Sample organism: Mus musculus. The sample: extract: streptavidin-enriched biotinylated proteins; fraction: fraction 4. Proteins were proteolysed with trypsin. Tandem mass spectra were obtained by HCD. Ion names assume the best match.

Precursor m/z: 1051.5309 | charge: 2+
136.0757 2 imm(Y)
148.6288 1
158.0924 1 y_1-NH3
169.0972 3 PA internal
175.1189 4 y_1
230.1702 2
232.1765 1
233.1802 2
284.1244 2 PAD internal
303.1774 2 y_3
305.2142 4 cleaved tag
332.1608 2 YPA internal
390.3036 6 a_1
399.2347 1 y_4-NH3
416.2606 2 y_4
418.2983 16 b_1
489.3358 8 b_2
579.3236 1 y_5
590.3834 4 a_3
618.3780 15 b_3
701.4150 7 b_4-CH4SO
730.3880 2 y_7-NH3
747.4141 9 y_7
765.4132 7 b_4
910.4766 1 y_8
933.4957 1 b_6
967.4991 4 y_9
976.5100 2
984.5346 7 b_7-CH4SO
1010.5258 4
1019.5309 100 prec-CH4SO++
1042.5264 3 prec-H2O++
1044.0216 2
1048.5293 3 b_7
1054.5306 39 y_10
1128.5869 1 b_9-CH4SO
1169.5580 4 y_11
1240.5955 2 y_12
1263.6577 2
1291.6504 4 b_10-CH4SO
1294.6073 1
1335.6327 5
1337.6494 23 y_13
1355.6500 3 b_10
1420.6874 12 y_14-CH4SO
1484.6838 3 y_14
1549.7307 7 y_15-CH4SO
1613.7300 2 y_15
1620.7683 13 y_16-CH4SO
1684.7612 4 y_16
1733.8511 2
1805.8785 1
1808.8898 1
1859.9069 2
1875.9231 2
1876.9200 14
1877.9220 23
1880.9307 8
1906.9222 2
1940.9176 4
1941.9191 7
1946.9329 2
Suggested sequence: [+304.2071]-LAEM[+15.9949]PADSGYPAYLGAR
P(correct): 0.99
PTMs: a TMTpro tag on the N-terminus and oxidation on M4
Molecular formula: C87[13C]7H145N21[15N]2O29S
Calculated mass: 2101.0475 Da
Protein's organism: Mus musculus